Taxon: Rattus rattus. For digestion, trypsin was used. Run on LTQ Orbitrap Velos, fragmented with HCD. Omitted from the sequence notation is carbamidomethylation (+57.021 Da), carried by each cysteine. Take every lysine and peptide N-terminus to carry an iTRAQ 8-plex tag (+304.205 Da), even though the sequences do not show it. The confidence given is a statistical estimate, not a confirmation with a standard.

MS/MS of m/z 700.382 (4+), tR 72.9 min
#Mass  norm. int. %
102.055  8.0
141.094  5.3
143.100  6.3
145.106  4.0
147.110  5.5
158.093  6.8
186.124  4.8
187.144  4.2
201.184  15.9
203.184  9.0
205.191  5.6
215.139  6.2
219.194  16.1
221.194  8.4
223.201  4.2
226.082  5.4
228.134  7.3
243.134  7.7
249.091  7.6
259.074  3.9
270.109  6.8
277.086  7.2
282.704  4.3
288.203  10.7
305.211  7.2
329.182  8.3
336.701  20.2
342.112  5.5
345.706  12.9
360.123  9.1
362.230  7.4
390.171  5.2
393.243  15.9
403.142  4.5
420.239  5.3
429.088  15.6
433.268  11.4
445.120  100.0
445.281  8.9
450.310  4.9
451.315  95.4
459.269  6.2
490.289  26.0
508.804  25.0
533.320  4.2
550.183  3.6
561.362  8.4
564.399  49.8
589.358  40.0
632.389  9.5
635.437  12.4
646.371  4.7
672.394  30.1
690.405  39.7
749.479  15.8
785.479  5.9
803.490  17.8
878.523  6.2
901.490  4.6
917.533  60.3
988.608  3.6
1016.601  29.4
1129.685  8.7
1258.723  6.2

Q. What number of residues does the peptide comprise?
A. The peptide is 21 residues long.

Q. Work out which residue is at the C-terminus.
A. K, lysine.

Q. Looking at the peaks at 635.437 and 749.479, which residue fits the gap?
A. Peak-to-peak difference 114.042; matches asparagine (N), residue mass 114.043.

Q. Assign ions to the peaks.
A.
- y1, 451.315
- y2, 564.399
- y2 2+, 282.704
- y3, 635.437
- y4, 749.479
- y5, 878.523
- b1, 362.230
- b2, 433.268
- b3, 490.289
- b4, 589.358
- b5, 690.405
- b6, 803.490
- b7, 917.533
- b8, 1016.601
- b9, 1129.685
- b10, 1258.723
- b5-H2O, 672.394
- b6-H2O, 785.479
- a4, 561.362
- a8, 988.608
- TL-CO internal, 187.144
- TL internal, 215.139
- LN internal, 228.134
- LE internal, 243.134
- M[+15.9949]T internal, 249.091
- EM[+15.9949]-H2O internal, 259.074
- EM[+15.9949] internal, 277.086
- TLN internal, 329.182
- LEM[+15.9949] internal, 390.171
- TADD internal, 403.142
- Imm-E, 102.055
- whole tag, 305.211

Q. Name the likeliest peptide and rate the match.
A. GAGVTLNVLEM[+15.9949]TADDLENALK
Estimated confidence: 99%

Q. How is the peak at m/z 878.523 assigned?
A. It is y5 at m/z 878.523: the last 5 residues (ENALK), charge 1+.

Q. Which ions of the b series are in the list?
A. b1, b2, b3, b4, b5, b6, b7, b8, b9 and b10.